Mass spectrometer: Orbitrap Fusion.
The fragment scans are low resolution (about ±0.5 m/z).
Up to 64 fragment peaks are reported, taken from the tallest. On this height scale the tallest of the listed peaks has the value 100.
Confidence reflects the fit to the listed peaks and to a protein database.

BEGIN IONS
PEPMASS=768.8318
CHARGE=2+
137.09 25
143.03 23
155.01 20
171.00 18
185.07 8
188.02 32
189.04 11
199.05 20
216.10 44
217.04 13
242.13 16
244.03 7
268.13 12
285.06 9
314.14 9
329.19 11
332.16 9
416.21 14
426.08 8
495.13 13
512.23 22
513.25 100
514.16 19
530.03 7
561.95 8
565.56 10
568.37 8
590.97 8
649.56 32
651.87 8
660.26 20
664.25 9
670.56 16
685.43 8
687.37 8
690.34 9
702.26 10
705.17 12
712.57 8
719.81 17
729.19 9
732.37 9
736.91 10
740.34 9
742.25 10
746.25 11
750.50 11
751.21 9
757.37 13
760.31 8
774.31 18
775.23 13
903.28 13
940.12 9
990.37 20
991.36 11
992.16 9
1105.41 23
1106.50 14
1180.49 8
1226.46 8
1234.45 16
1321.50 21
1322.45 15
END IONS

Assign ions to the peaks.
513.25,y5
216.10,b2
188.02,a2
137.09,y1-H2O
1105.41,y10
1321.50,y12
660.26,y6
155.01,y1
990.37,y9
199.05,b2-NH3
514.16,y5 13C
774.31,y7
1234.45,y11
242.13,y2
1322.45,y12 13C
1106.50,y10 13C
416.21,y4
903.28,y8
991.36,y9 13C
329.19,y3
746.25,b7-NH3
285.06,b3-H2O
1180.49,a11
530.03,b5-NH3

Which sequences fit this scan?
NTSEDSENFPSSSK(+8) [almost certain]